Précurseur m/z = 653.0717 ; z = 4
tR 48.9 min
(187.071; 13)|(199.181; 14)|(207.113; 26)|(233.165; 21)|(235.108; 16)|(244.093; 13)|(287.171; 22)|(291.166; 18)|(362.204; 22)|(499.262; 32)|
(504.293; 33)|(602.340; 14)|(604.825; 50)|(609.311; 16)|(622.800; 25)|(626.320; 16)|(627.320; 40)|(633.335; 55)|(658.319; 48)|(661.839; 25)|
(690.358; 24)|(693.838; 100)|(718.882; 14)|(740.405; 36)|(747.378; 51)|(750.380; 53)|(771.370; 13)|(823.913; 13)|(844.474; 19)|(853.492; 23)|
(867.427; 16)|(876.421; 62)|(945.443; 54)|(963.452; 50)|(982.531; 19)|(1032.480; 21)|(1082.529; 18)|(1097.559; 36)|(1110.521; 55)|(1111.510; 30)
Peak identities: 187.071 (internal EG), 207.113 (internal FS-28), 235.108 (internal FS), 244.093 (internal EGG), 291.166 (y3), 362.204 (y4), 499.262 (y5), 504.293 (b4), 609.311 (y6-18), 622.800 (y11^2+), 626.320 (y12-64^2+), 627.320 (y6), 633.335 (b5), 658.319 (y12^2+), 661.839 (y13-64^2+), 690.358 (b6), 693.838 (y13^2+), 740.405 (y7), 747.378 (b7), 750.380 (y14^2+), 823.913 (y15^2+), 853.492 (y8), 867.427 (y16^2+), 876.421 (b8), 945.443 (b9-18), 963.452 (b9), 982.531 (y9), 1082.529 (a10), 1097.559 (y10), 1110.521 (b10)
Ranked matches:
1. RFSLEGGESFIAAM(ox)DELIQHAGSK (prob. 99%)
Modified residues: oxidation on M14
Formula: C113H177N31O38S
Calculated monoisotopic mass: 2608.2592 Da
Cleavages seen: 18 of 23
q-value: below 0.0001
Organism: Cupriavidus necator
Observed mass: 2608.258 Da
Stretches of unproven order: R1-L4, G22-K24

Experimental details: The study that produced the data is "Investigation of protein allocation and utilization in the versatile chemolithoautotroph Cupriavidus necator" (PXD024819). Origin (species): Cupriavidus necator H16. Digestion of the proteins employed trypsin. Instrument and fragmentation method: Q Exactive HF, HCD.